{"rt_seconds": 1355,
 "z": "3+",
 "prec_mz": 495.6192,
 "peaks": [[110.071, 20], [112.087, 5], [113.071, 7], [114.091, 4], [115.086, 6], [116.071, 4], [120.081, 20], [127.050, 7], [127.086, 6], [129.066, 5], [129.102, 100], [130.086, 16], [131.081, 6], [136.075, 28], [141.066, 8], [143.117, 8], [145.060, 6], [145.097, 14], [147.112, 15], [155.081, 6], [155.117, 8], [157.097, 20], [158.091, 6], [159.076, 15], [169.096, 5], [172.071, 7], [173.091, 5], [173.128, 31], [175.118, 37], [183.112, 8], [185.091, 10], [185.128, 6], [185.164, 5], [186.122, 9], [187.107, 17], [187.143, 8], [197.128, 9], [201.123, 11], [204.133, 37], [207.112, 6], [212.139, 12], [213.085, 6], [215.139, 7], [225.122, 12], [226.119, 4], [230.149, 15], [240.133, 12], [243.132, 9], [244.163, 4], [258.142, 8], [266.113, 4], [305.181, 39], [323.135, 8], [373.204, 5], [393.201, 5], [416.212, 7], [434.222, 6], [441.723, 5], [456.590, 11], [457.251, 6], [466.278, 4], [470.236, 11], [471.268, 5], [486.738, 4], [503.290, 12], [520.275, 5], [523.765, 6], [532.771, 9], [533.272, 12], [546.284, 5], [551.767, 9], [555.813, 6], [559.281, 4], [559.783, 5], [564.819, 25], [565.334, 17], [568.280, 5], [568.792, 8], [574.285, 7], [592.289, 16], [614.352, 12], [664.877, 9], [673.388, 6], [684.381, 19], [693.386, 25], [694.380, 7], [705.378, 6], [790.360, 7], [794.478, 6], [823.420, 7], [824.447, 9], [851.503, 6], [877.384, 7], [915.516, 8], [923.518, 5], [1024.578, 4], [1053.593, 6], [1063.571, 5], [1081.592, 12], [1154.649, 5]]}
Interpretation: VGTVGRPLIGTE[Carbamidomethyl]TK - 60%
Assigned peaks: 112.087 Imm-R-NH3, 116.071 y2-NH3++, 129.102 a2+, 130.086 y1-NH3+, 147.112 y1+, 157.097 b2+, 230.149 a3+, 240.133 b3-H2O+, 258.142 b3+, 416.212 y3-H2O+, 434.222 y3+, 555.813 y10-H2O++, 564.819 y10++, 574.285 y5-H2O+, 592.289 y5+, 614.352 y11++, 664.877 y12++, 684.381 y13-H2O++, 693.386 y13++, 705.378 y6+, 915.516 y8+, 1053.593 y9-H2O+

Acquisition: The sample was obtained from Phaeodactylum tricornutum. Experimental condition: material: cells. The digest was prepared with trypsin. Measured on Q Exactive Plus.